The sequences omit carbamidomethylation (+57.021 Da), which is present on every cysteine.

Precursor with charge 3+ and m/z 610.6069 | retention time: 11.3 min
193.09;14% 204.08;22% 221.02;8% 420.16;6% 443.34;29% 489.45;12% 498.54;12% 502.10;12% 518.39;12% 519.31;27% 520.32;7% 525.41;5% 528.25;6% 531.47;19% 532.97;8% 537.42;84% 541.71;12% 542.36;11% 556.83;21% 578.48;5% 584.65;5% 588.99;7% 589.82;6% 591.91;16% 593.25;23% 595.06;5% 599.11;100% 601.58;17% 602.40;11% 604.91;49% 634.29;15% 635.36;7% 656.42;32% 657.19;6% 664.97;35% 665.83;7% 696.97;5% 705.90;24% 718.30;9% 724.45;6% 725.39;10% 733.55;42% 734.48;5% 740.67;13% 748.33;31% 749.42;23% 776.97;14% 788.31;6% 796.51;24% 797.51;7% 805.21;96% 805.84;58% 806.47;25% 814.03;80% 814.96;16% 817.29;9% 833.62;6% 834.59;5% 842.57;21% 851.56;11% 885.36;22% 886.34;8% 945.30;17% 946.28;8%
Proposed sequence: GYGSHSEVQHNDVSEGK, 0.99
Chemical formula: C75H112N24O30
Theoretical neutral mass: 1828.7976 Da
Matched intensity: 72%
Cleavage: one end was not made by the enzyme
Order not shown by the fragments: G1-Y2, S6-E7, S14-E15
Matched peaks:
| m/z | ion |
|---|---|
| 193.09 | a2 |
| 204.08 | y2 |
| 221.02 | b2 |
| 420.16 | y4 |
| 443.34 | y8^2 |
| 489.45 | y13^3 |
| 502.10 | b5 |
| 518.39 | y14^3 |
| 519.31 | y5 |
| 520.32 | y5+i |
| 537.42 | y15^3 |
| 541.71 | b10^2 |
| 556.83 | y10^2 |
| 599.11 | b11^2 |
| 604.91 | precursor-H2O^3 |
| 634.29 | y6 |
| 635.36 | y6+i |
| 656.42 | b12^2 |
| 664.97 | y12^2 |
| 705.90 | b13^2 |
| 718.30 | b7 |
| 724.45 | y13-H2O^2 |
| 733.55 | y13^2 |
| 748.33 | y7 |
| 776.97 | y14^2 |
| 796.51 | y15-H2O^2 |
| 805.21 | y15^2 |
| 814.03 | b15^2 |
| 817.29 | b8 |
| 842.57 | b16^2 |
| 885.36 | y8 |
| 886.34 | y8+i |
| 945.30 | b9 |
| 946.28 | b9+i |

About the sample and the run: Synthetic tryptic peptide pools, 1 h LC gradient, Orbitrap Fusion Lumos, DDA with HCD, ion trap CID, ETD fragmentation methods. Sample conditions: run type: standard; material: synthetic tryptic peptide pool. Precursors were fragmented using CID. Fragment m/z values are accurate only to about 0.5. Material: synthetic peptides.